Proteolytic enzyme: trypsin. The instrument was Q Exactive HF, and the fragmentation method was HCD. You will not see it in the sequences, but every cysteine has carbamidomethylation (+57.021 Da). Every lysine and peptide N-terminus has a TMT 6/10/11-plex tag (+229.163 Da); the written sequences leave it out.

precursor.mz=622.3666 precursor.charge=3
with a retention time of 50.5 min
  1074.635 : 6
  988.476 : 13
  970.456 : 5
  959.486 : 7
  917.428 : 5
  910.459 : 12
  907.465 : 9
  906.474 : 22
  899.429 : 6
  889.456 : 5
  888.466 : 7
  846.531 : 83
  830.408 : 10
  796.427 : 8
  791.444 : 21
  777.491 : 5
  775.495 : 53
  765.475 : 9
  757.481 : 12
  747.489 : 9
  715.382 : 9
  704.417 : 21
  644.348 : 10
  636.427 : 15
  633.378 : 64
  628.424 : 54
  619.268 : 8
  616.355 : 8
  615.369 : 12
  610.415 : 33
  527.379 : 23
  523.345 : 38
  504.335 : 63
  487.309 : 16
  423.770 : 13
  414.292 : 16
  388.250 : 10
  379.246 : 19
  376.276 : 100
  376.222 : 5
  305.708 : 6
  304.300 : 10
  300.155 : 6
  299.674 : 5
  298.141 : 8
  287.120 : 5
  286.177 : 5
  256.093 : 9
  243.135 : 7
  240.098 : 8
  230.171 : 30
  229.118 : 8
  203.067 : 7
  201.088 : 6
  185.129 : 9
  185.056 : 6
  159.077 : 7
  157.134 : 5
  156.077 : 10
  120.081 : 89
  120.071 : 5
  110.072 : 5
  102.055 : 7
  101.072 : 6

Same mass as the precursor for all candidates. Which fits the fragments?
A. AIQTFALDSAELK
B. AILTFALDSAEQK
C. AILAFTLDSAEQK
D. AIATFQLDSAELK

AILTFALDSAEQK, listed as B.

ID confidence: secure
Annotation:
376.276 → y1
120.081 → imm F
846.531 → b6
633.378 → y3
504.335 → y2
628.424 → b4
775.495 → b5
610.415 → b4-H2O
230.171 → tag ion
527.379 → b3
906.474 → y6
791.444 → y5
704.417 → y4
487.309 → y2-NH3
414.292 → b2
757.481 → b5-H2O
615.369 → y3-H2O
185.129 → int(AL)
229.118 → int(LD)
203.067 → int(DS)
888.466 → y6-H2O
102.055 → imm E
159.077 → int(SA)
185.056 → int(DS-H2O)
300.155 → int(ALD)
201.088 → int(AE)
101.072 → imm Q
1074.635 → b8
157.134 → int(AL-CO)
889.456 → y6-NH3